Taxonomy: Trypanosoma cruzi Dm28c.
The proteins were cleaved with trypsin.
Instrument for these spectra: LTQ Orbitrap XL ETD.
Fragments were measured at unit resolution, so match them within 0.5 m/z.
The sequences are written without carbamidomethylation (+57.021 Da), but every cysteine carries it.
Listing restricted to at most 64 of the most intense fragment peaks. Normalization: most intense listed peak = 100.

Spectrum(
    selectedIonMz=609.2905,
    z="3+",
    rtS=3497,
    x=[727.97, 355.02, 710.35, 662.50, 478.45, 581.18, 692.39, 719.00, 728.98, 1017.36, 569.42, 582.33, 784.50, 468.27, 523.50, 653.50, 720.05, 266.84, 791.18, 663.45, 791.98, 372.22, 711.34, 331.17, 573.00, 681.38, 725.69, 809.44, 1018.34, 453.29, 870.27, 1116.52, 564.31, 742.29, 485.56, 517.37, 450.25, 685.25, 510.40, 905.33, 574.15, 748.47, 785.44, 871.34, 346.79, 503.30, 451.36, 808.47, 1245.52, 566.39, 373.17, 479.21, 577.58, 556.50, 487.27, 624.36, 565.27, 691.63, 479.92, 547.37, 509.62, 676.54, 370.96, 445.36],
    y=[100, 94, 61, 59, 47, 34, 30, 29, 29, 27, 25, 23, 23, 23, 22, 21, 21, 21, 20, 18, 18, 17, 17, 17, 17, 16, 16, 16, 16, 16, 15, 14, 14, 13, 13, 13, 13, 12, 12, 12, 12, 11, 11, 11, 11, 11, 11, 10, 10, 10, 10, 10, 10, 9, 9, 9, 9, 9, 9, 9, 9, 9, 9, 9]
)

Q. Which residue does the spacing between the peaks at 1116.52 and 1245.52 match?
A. That is a gap of 129.00, so it matches glutamate (E) (residue mass 129.04).

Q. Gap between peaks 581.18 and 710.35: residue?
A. Between the peaks lies a gap of 129.17, matching glutamate (E), for which the residue mass is 129.04.

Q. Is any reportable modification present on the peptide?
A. Yes, the peptide has cyclisation to pyroglutamate on the N-terminus.

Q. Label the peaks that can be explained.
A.
331.17  y3 +SPK
468.27  y4 +H
581.18  y5 +I
710.35  y6 +E
809.44  y7 +V
478.45  y8^2 +F
662.50  y11^2 +DHD
727.97  y12^2 +M
784.50  y13^2 +L
372.22  b3 +(-17.03)-QFL
503.30  b4 +M
870.27  b7 +DHD
1017.36  b8 +F
1116.52  b9 +V
1245.52  b10 +E
748.47  b12^2 +IH
450.25  y4-18
564.31  y5-17
692.39  y6-18
711.34  y6 M+1
1018.34  b8 M+1

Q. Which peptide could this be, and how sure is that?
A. (-17.03)-QFLMDHDFVEIHSPK (prob. 99%)

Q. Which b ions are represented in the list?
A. b3, b4, b7, b8, b9, b10 and b12.

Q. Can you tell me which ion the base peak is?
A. Assignment for m/z 727.97: y12^2, i.e. the last 12 residues (MDHDFVEIHSPK), charge 2+.

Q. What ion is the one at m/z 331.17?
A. The ion observed at m/z 331.17 is y3. It represents the last 3 residues (SPK), charge 1+.

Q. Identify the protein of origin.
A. aspartate--tRNA ligase (TCDM_08491, V5AS93), residues 239 to 253.